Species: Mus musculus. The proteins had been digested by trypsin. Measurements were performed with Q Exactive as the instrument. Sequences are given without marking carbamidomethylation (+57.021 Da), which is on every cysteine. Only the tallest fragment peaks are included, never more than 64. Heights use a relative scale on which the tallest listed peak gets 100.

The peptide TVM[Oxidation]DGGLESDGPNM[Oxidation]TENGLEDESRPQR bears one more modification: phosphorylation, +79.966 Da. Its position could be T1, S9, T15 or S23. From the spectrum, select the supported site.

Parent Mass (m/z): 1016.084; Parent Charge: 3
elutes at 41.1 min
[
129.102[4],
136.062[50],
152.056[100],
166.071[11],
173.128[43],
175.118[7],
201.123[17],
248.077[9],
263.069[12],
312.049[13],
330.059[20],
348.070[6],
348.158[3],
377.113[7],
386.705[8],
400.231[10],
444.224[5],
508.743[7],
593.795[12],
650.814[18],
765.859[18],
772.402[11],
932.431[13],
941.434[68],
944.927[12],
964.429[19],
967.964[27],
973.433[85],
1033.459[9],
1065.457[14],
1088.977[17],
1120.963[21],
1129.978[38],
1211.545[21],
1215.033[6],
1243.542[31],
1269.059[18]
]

It is S9, and not T15, that fits y13++ at 765.859, y16++ at 944.927 and y17++ at 973.433. The site that agrees with b2 at 201.123 and b3 at 348.158 is S9 and not T1. Agreement with y11++ at 650.814, y13++ at 765.859 and y17++ at 973.433 is found for S9 but not for S23. The modification lies on S9, hence TVM[Oxidation]DGGLES[Phospho]DGPNM[Oxidation]TENGLEDESRPQR.

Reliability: confident, 99%
Fragment assignments:
- 973.433: y17++
- 941.434: y17-CH4SO++
- 173.128: a2
- 1129.978: y20-H3PO4++
- 1243.542: y23-H3PO4++
- 964.429: y17-H2O++
- 650.814: y11++
- 765.859: y13++
- 201.123: b2
- 1065.457: y19-H3PO4++
- 593.795: y10++
- 944.927: y16++
- 263.069: int. M[Oxidation]D
- 772.402: y6
- 400.231: y3
- 386.705: y6++
- 175.118: y1
- 377.113: int. M[Oxidation]DGG
- 508.743: y8++
- 1215.033: y22-H3PO4++
- 444.224: y7++
- 348.158: b3